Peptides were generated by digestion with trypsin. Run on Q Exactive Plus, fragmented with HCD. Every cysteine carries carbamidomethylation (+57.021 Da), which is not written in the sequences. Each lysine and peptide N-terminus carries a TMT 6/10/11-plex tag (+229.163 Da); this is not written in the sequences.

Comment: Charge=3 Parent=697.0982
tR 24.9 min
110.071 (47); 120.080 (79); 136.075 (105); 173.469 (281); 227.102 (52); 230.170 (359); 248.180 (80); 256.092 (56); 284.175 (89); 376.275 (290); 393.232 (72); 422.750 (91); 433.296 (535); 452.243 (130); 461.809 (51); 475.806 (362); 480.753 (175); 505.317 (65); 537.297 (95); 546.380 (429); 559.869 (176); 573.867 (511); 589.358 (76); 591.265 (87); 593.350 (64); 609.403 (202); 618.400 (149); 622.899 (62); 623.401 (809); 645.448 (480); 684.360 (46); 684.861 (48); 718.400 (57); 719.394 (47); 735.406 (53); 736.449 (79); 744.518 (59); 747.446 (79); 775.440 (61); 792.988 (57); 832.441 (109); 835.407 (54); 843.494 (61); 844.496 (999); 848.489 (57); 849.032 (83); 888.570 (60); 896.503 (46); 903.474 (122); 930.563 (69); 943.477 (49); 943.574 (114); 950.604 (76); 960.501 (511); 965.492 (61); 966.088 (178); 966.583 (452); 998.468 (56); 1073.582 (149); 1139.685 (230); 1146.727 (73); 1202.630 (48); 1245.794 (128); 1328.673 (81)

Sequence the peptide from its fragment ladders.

Charge 3+ and m/z 697.0982 put the neutral mass of the precursor at 2088.273 Da.

y series, C-terminal end first, starting from the mass of water plus a proton (19.018):
y1 376.275: +357.257 = K(+229.16)
y2 505.317: +129.042 = E
y3 618.400: +113.083 = L/I
y4 747.446: +129.046 = E
y5 844.496: +97.050 = P
y(n) 1139.685: +295.189 = unidentified residues
MH+ minus the last y ion: 949.60 = unidentified residues

The b ladder begins at 1.007 (a proton) and is read from the N-terminus:
b1 393.232: +392.225 = Y with the terminal +229.16
b3 593.350: +200.118 = a gap, perhaps L/I + S, or T + V
b4 950.604: +357.254 = K(+229.16)
b6 1146.727: +196.123 = a gap, perhaps P + V
b7 1245.794: +99.067 = V

The steps fix Y{200.118}K{196.123}VPELEK, where a mass stands for residues that they leave open. I and L are not distinguished.

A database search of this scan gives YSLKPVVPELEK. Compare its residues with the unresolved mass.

Gap 200.118 -> SL (200.116)
Gap 196.123 -> PV (196.121)
The peptide's calculated mass is 2088.280 Da.

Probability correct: 0.99
Fragment ions: y1 (376.275), y2 (505.317), y3 (618.400), y4 (747.446), y5 (844.496), y5²⁺ (422.750), y8 (1139.685), y11²⁺ (849.032), b1 (393.232), b3 (593.350), b4 (950.604), b4²⁺ (475.806), b6 (1146.727), b6²⁺ (573.867), b7 (1245.794), b7²⁺ (623.401), b9²⁺ (736.449), b10²⁺ (792.988), internal PE (227.102), Imm-Y (136.075), cleaved tag (230.170)
Likely interfering peptide: M[+15.9949]IVENAGLEGSVVIGK (3+), giving y2 (433.296), y3 (546.380), b3 (589.358), y4 (645.448), b4 (718.400), y5 (744.518), b5 (832.441), y7 (888.570), b6 (903.474), b7 (960.501), b8 (1073.582), b9 (1202.630)